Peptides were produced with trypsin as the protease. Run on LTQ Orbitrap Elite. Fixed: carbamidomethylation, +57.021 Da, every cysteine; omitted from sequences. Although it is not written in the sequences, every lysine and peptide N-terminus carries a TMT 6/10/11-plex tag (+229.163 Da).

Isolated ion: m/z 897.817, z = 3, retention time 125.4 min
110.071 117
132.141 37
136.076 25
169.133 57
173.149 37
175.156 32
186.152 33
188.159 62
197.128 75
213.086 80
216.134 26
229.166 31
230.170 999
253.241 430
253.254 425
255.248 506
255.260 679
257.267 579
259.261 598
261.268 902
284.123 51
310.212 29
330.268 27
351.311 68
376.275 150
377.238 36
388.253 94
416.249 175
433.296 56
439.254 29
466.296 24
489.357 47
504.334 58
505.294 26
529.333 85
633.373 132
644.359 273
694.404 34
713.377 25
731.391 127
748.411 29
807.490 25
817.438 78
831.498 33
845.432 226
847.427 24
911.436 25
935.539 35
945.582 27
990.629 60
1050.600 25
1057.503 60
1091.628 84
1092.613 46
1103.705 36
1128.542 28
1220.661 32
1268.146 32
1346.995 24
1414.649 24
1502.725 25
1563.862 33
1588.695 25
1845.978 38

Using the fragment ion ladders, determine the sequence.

Precursor m/z 897.817, charge 3+, neutral mass 2690.429 Da.

The y ions, taken from the C-terminus, build up from water plus a proton (19.018):
y1 376.275: +357.257 = K(+229.16)
y2 504.334: +128.059 = Q
y3 633.373: +129.039 = E
y4 990.629: +357.256 = K(+229.16)
y5 1103.705: +113.076 = L/I
Going from the last y ion to the whole peptide (MH+): 1587.73 = a stretch that the mass alone does not identify

Reading from the N-terminal end, the b series starts at a proton (1.007):
b1 416.249: +415.242 = W with the terminal +229.16
b2 529.333: +113.084 = L/I
b3 644.359: +115.026 = D
b4 731.391: +87.032 = S
b5 845.432: +114.041 = N
b7 1057.503: +212.071 = tentatively D + P, order unknown
b8 1128.542: +71.039 = A

Given the precursor mass, the b ion at 1128.542 and the y ion at 1103.705 break bonds that are 460.20 apart: a stretch that the mass alone does not identify

These singly charged ions give only part of the sequence: WLDSN<gap 212.071>A<gap 460.20>LKEQK. I and L are not distinguished.

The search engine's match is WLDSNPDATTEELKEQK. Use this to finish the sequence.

The gap of 212.071 is PD, calculated 212.080.
The gap of 460.20 is TTEE, calculated 460.181.
Total: 2690.437 Da calculated, 2690.429 Da from the precursor.

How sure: very high
Interpreted peaks:
230.170 → intact tag
644.359 → b3
845.432 → b5
416.249 → b1
376.275 → y1
633.373 → y3
731.391 → b4
388.253 → a1
529.333 → b2
817.438 → a5
1057.503 → b7
990.629 → y4
504.334 → y2
1103.705 → y5
1128.542 → b8
713.377 → b4-H2O